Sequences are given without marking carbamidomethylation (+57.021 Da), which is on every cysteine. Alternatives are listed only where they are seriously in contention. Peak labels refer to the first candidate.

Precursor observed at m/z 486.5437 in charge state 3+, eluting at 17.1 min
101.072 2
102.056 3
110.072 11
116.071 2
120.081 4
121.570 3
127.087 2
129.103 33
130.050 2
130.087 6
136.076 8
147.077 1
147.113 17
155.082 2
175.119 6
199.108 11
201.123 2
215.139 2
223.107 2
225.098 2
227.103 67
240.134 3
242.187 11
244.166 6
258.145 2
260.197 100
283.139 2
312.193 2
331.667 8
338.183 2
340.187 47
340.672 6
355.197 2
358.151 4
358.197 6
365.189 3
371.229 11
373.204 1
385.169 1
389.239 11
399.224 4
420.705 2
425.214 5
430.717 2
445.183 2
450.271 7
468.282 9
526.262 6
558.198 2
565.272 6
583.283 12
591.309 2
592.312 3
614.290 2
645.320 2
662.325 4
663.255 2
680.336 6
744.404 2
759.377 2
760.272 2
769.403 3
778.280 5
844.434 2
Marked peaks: 175.119 y1 +R | 338.183 y2 +Y | 425.214 y3 +S | 526.262 y4 +T | 583.283 y5 +G | 680.336 y6 +P | 340.672 y6 2+ | 358.151 b3 +YGH | 445.183 b4 +S | 663.255 b6 +MS | 778.280 b7 +D | 565.272 y5-H2O | 283.139 y5-H2O 2+ | 662.325 y6-H2O | 331.667 y6-H2O 2+ | 760.272 b7-H2O | 110.072 H immonium | 136.076 Y immonium
Interpretation: YGHSMSDPGTSYR - 99%
Mods: none; Calculated monoisotopic mass: 1456.6041 Da; Intensity explained: 19%; Cleavages seen: 9 of 12; From protein: Pyruvate dehydrogenase E1 component subunit alpha (LOC116294308, A0A6P8HRK4); Measured neutral mass: 1456.609 Da; Peptide ends: one end was not made by the enzyme

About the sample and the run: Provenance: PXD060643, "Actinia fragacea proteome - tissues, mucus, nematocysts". The specimen is from Actinia fragacea. Sample details: extract: SDT buffer protein extract, trypsin digest. The peptides result from digestion with trypsin. Which instrument and fragmentation? Q Exactive HF and HCD.